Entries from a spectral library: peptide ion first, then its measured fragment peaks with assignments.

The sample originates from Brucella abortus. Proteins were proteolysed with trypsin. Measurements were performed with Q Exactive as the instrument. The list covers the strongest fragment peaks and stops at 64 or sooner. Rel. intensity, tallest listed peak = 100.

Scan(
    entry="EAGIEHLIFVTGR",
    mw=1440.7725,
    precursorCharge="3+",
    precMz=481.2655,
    peakList=[
    (120.081, 69, "imm F"),
    (129.102, 5),
    (143.118, 28, "GI-CO internal"),
    (147.113, 7),
    (155.082, 28),
    (158.093, 16, "y1-NH3"),
    (171.113, 7, "GI internal"),
    (173.093, 21, "a2"),
    (175.110, 23),
    (183.079, 22, "b2-H2O"),
    (187.108, 20),
    (201.106, 4),
    (215.113, 7, "y2-NH3"),
    (217.119, 4),
    (219.149, 10, "FV-CO internal"),
    (221.104, 11),
    (223.156, 8, "HL-CO internal"),
    (232.141, 13, "y2"),
    (235.108, 54),
    (246.182, 5),
    (247.144, 5, "FV internal"),
    (249.099, 19, "EH-H2O internal"),
    (251.151, 11, "HL internal"),
    (263.103, 6),
    (267.109, 31, "EH internal"),
    (289.162, 5),
    (316.158, 10, "y3-NH3"),
    (318.196, 5),
    (325.188, 23),
    (333.190, 68, "y3"),
    (341.217, 8),
    (353.183, 5, "b4-H2O"),
    (359.266, 8),
    (362.183, 10, "IEH-H2O internal"),
    (374.173, 6),
    (380.194, 23, "IEH internal"),
    (409.221, 6),
    (432.257, 55, "y4"),
    (437.216, 9, "GIEH internal"),
    (454.302, 5),
    (465.284, 13),
    (471.779, 13, "y8^2+"),
    (472.307, 10),
    (493.276, 5, "IEHL internal"),
    (502.320, 6),
    (522.302, 6),
    (530.309, 5),
    (550.298, 10),
    (579.326, 100, "y5"),
    (591.289, 12),
    (619.284, 45, "b6-H2O"),
    (621.348, 7, "y11^2+"),
    (621.859, 6),
    (631.353, 5),
    (663.381, 5),
    (692.410, 50, "y6"),
    (699.479, 23),
    (704.378, 13),
    (732.364, 44, "b7-H2O"),
    (746.447, 7),
    (805.496, 37, "y7"),
    (845.454, 24, "b8-H2O"),
    (942.552, 9, "y8"),
    (992.511, 5, "b9-H2O")
]
)
Conf.: 0.99